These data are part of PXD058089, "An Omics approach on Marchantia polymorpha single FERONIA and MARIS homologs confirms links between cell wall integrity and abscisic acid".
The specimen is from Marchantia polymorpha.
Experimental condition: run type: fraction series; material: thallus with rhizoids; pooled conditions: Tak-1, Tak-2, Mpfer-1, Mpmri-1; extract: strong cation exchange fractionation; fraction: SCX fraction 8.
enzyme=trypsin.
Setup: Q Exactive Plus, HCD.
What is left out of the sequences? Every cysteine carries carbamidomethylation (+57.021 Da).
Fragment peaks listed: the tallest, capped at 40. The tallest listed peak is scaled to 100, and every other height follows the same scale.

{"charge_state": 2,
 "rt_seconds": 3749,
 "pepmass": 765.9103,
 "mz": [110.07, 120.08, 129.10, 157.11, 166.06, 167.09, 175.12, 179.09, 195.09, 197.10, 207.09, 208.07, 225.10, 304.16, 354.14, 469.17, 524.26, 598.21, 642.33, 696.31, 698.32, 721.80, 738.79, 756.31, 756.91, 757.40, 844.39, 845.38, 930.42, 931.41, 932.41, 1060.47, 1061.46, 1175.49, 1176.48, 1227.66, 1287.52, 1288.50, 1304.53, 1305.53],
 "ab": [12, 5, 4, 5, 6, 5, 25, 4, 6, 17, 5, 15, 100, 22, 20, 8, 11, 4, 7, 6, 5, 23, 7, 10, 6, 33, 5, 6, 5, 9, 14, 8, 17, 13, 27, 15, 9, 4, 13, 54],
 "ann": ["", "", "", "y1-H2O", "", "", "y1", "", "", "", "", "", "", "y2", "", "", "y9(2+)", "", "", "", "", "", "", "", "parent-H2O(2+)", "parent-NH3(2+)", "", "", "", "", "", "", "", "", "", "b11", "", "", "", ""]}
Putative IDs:
  RVVEEVSSIVEER [low, 60%]
Observed mass: 1529.806 Da